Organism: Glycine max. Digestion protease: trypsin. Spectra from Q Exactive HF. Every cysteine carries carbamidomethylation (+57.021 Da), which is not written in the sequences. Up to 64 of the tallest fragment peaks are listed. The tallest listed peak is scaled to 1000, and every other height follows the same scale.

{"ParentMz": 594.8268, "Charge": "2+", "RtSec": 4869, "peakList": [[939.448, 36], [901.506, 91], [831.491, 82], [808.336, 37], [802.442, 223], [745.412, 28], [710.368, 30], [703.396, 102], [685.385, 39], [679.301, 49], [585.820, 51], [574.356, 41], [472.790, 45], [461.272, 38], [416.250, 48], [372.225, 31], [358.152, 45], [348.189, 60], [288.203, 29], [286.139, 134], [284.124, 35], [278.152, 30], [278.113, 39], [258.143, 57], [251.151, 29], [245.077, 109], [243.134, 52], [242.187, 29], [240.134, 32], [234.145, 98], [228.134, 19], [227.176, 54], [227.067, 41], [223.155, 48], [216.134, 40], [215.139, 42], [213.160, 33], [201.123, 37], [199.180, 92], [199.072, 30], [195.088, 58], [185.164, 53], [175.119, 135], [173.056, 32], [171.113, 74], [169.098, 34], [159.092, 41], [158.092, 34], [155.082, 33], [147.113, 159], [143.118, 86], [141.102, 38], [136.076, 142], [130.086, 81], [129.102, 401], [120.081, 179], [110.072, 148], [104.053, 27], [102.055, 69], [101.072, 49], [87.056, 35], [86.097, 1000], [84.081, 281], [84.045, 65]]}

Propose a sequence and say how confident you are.
1) EDIKELLNSK (confidence 0.99)

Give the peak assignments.
immonium L/I 86.097, y1-H2O 129.102, immonium K-NH3 84.081, y1 147.113, b2 245.077, y6 703.396, y2 234.145, y7 831.491, y1-NH3 130.086, a1 102.055, immonium E-H2O 84.045, y3 348.189, p-H2O++ 585.820, y7++ 416.250, y8++ 472.790, b2-H2O 227.067, y5 574.356, y2-H2O 216.134, y6-H2O 685.385, y4 461.272, immonium N 87.056, b6-H2O 710.368

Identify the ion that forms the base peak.
Assignment for m/z 86.097: immonium L/I, i.e. the immonium ion of leucine or isoleucine.

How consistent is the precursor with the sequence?
That is an error of -0.6 ppm, since the calculated m/z is 594.8272.